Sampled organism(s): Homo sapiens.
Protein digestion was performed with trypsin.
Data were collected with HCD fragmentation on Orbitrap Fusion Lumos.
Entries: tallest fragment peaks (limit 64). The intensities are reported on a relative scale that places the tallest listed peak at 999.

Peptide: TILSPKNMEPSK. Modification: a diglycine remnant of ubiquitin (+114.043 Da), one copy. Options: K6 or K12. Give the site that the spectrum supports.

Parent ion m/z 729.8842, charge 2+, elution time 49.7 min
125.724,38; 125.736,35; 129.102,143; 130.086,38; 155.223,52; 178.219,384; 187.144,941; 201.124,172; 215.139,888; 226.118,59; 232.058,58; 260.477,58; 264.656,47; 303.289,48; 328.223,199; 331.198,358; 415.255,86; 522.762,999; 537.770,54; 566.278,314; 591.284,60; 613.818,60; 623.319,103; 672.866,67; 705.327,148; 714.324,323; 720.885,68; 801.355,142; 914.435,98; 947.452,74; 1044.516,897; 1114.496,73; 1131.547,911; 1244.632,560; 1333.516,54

The location is K6: TILSPK(+114.04)NMEPSK. The assignment to K6 agrees with y3 at 331.198 and y5 at 591.284, while the assignment to K12 does not.

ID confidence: 0.99
Explained peaks:
- 522.76: y8^2
- 187.14: a2
- 1131.55: y9
- 1044.52: y8
- 215.14: b2
- 1244.63: y10
- 331.20: y3
- 714.32: int. PK(+114.04)NME
- 566.28: y9^2
- 328.22: b3
- 201.12: int. LS
- 705.33: y6
- 129.10: y1-H2O
- 415.26: b4
- 720.89: precursor-H2O^2
- 591.28: y5
- 613.82: y10-H2O^2
- 130.09: y1-NH3